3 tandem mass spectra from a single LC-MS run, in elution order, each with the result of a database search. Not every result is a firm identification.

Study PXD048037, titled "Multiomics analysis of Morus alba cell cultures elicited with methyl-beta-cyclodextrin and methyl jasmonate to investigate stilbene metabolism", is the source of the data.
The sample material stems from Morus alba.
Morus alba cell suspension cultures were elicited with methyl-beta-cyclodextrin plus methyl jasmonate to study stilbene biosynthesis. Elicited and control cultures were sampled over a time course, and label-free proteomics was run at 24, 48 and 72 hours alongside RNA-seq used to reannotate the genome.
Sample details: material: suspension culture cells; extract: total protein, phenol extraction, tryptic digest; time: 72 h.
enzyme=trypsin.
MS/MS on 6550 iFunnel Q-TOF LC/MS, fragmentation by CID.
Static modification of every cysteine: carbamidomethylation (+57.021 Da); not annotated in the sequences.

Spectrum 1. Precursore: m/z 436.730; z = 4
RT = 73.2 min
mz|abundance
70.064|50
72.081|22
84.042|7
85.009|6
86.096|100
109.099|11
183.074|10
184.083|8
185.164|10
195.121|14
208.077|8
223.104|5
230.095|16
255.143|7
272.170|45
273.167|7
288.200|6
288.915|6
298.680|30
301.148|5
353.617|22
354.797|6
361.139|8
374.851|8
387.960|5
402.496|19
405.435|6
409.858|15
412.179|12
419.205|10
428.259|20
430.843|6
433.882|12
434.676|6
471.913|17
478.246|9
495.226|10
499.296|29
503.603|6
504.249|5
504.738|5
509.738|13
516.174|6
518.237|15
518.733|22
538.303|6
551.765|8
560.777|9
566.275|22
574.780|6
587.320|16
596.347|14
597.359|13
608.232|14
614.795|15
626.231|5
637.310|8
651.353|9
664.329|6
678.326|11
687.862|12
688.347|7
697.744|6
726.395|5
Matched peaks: y(2) (272.170), y(4) (428.259), y(5) (499.296), y(6) (596.347), y(6)^2+ (298.680), y(11)^2+ (587.320), y(13)^2+ (651.353), y(2)-NH3 (255.143), b(2)-H2O (183.074), imm. P (70.064), imm. V (72.081), imm. L/I (86.096)
Plausible peptides:
1. EALEGADVVIIPAGVPR + a calcium ion in place of two protons (+37.947 Da) (site open) | toss-up

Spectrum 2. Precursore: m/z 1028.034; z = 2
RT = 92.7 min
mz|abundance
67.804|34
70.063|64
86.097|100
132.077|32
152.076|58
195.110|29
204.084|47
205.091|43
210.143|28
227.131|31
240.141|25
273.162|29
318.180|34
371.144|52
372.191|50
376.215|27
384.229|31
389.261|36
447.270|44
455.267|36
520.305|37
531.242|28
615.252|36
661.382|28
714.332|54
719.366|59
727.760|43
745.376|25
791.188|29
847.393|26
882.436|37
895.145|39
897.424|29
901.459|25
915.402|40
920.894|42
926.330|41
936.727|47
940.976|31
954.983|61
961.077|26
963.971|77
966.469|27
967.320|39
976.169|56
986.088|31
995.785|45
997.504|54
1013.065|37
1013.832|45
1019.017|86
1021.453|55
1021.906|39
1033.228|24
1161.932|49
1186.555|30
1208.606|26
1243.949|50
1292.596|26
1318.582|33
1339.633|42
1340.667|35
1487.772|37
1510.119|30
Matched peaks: nothing assigned
Plausible peptides: no reliable match

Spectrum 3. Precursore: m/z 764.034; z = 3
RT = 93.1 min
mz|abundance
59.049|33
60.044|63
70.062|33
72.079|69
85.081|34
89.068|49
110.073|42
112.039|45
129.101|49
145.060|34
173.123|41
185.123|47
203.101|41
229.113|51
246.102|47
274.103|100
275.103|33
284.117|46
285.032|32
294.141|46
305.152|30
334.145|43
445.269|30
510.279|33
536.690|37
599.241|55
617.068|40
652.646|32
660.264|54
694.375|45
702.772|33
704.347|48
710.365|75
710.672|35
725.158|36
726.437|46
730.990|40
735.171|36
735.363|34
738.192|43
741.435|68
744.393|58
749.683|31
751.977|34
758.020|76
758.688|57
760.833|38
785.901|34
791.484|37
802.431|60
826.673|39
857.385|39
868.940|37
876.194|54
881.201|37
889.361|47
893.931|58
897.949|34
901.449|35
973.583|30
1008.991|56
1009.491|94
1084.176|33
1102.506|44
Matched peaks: nothing assigned
Plausible peptides: unknown